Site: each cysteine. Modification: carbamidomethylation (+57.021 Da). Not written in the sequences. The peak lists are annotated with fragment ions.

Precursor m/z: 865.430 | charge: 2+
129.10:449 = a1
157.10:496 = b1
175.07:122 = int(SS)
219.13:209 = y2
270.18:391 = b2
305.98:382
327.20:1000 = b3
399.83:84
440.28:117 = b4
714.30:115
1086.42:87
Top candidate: [Carbamyl]-IIGIYDTYEEALSSL
How sure: tentative

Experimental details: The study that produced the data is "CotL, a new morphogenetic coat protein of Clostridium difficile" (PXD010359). Material from Clostridioides difficile 630 was analysed. Experimental condition: strain: 630; material: spores; extract: total spore proteins, urea 8 M. The protein sample was treated with trypsin for digestion. The fragmentation method was HCD, and the measurements were made on Q Exactive HF.